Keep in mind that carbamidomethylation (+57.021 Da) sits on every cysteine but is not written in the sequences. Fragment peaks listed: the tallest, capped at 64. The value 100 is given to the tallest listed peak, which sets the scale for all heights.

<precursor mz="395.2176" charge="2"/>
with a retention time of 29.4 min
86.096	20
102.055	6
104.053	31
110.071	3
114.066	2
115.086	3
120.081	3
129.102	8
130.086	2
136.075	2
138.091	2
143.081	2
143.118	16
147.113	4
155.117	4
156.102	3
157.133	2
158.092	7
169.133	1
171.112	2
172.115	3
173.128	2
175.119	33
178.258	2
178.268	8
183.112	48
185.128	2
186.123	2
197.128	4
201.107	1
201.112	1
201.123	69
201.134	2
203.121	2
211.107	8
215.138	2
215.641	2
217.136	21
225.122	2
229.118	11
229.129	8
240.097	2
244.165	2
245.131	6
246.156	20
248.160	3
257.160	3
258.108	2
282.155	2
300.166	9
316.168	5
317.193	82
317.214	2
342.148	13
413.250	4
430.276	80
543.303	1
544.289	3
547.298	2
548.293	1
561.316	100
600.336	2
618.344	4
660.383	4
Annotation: {"86.096": "immonium L/I", "102.055": "a1+", "104.053": "immonium M", "115.086": "AA-CO internal", "143.081": "AA internal", "157.133": "LA-CO internal", "158.092": "y1-NH3+", "175.119": "y1+", "185.128": "LA internal", "201.123": "a2+", "211.107": "b2-H2O+", "215.641": "y4++", "217.136": "ML-CO internal", "229.118": "b2+", "229.129": "y2-NH3+", "245.131": "ML internal", "246.156": "y2+", "300.166": "y3-NH3+", "316.168": "MLA internal", "317.193": "y3+", "342.148": "b3-H2O+", "413.250": "y4-NH3+", "430.276": "y4+", "561.316": "y5+", "660.383": "y6+"}
Best hit: EVMLAAR
Confidence in the match: confident
Alternatives: none
Modifications: none
Theoretical neutral mass: 788.4215 Da
Mass error: -1.0 ppm
Bond coverage: 6 of 6
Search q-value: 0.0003
Residues the ladder does not order: none

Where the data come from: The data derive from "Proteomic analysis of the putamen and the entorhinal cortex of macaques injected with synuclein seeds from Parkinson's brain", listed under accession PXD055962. Conditions of this sample: organism: Papio (baboon). Protease: trypsin. The measurements used Orbitrap Fusion Lumos as the mass spectrometer and HCD for fragmentation.